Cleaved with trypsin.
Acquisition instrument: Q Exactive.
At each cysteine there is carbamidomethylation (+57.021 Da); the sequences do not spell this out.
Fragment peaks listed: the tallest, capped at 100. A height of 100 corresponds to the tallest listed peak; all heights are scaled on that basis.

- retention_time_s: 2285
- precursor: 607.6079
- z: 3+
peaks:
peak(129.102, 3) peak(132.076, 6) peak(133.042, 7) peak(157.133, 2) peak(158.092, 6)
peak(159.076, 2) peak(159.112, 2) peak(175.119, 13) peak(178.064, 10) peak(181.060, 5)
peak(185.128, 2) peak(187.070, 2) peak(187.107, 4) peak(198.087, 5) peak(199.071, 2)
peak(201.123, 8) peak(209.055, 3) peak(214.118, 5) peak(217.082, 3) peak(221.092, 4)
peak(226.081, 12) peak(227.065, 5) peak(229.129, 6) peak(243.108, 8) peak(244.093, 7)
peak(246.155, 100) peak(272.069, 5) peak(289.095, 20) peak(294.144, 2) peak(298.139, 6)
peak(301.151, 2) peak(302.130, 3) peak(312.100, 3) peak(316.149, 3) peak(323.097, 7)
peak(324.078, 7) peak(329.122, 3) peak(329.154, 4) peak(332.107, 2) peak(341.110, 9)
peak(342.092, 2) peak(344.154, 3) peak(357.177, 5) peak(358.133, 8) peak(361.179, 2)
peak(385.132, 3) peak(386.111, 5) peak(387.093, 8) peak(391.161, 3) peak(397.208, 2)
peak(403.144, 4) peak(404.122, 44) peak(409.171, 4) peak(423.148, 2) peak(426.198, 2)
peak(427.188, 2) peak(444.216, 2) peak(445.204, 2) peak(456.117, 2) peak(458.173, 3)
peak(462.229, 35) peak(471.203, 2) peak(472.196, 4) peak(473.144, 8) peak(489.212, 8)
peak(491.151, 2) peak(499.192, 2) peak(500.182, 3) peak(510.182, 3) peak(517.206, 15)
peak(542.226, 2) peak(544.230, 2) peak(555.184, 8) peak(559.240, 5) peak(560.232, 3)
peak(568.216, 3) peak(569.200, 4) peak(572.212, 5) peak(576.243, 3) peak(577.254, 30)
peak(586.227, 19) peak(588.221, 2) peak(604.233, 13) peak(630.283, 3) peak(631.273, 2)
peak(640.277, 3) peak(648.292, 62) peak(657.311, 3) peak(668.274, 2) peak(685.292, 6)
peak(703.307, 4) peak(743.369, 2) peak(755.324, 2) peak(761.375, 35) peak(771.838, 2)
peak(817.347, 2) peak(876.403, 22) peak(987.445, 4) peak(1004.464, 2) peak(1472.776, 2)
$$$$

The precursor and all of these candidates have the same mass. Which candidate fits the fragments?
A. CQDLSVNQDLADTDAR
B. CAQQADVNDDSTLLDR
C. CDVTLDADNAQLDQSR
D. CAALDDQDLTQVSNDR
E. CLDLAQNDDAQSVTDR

Candidate A.

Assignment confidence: 99%
Annotation: 133.04 a1+ | 157.13 int. LA-CO | 158.09 y1-NH3+ | 159.08 int. AD-CO | 159.11 int. SV-CO | 175.12 y1+ | 185.13 int. LA | 187.07 int. AD | 187.11 int. SV | 199.07 int. DT-H2O | 201.12 int. LS | 214.12 int. VN | 217.08 int. DT | 229.13 y2-NH3+ | 243.11 int. NQ | 244.09 int. QD | 246.16 y2+ | 272.07 b2-NH3+ | 289.10 b2+ | 298.14 int. DLS-H2O | 301.15 int. SVN | 316.15 int. DLS | 332.11 int. DTD | 344.15 y3-NH3+ | 357.18 int. QDL | 358.13 int. NQD | 361.18 y3+ | 386.11 b3-H2O+ | 387.09 b3-NH3+ | 403.14 int. ADTD | 404.12 b3+ | 444.22 y4-H2O+ | 445.20 y4-NH3+ | 462.23 y4+ | 489.21 a4+ | 499.19 b4-H2O+ | 500.18 b4-NH3+ | 517.21 b4+ | 559.24 y5-H2O+ | 560.23 y5-NH3+ | 576.24 a5+ | 577.25 y5+ | 586.23 b5-H2O+ | 604.23 b5+ | 630.28 y6-H2O+ | 648.29 y6+ | 685.29 b6-H2O+ | 703.31 b6+ | 743.37 y7-H2O+ | 761.38 y7+ | 817.35 b7+ | 876.40 y8+ | 1004.46 y9+